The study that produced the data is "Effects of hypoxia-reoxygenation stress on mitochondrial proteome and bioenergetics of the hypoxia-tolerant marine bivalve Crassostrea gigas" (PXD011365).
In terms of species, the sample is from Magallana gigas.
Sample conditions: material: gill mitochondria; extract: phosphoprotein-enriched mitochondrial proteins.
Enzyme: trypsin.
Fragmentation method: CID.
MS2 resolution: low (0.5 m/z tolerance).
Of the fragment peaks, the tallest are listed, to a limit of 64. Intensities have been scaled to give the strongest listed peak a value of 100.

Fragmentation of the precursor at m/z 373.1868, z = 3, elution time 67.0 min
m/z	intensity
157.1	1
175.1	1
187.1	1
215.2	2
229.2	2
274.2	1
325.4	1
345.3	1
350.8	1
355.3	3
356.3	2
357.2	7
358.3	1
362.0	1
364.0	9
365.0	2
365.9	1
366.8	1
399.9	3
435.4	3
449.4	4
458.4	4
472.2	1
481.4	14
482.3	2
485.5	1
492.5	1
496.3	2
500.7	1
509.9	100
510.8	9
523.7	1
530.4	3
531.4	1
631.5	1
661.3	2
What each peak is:
* 399.9 = y6 2+
* 481.4 = y7 2+
* 509.9 = y8 2+
* 229.2 = b4 2+
Possible peptides:
1. VGYHGYFFK	firm
Modifications: none | Chemical formula: C57H72N12O12 | Matched intensity: 61% | Observed mass: 1116.539 Da